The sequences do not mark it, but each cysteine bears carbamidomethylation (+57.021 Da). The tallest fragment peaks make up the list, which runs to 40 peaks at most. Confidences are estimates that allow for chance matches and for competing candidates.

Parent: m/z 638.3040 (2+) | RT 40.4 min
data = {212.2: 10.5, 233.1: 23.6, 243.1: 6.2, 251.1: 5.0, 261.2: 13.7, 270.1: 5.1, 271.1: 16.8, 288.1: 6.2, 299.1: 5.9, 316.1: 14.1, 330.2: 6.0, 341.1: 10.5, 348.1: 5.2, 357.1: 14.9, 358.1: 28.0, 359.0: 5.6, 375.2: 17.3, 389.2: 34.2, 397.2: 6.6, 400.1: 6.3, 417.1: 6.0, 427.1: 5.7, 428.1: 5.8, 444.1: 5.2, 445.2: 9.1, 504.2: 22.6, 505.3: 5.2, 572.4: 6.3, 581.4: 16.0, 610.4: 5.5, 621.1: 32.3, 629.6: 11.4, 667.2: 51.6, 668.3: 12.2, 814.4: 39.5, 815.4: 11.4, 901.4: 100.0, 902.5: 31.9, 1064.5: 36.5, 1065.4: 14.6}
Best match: NPYSFYDTLR - 0.99
Formula: C59H82N14O18
Theoretical neutral mass: 1274.5932 Da
Precursor error: +0.2 ppm
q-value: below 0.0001
Neutral mass: 1274.593 Da
Explained peaks: 212.2 (b2), 270.1 (y2-H2O), 271.1 (y2-NH3), 288.1 (y2), 357.1 (b3-H2O), 358.1 (b3-NH3), 359.0 (b3-NH3 isotope), 375.2 (b3), 389.2 (y3), 444.1 (b4-H2O), 445.2 (b4-NH3), 504.2 (y4), 505.3 (y4 isotope), 572.4 (y9-H2O++), 581.4 (y9++), 629.6 (prec-H2O++), 667.2 (y5), 668.3 (y5 isotope), 814.4 (y6), 815.4 (y6 isotope), 901.4 (y7), 902.5 (y7 isotope), 1064.5 (y8), 1065.4 (y8 isotope)

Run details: Organism(s): Bacillus subtilis subsp. subtilis NCIB 3610 = ATCC 6051 = DSM 10. Conditions of this sample: strain: NCIB 3610; material: pellicle biofilm cells; time: 28 h. For digestion, trypsin was used. The method of fragmentation was HCD. The fragment scans are low resolution (about ±0.5 m/z).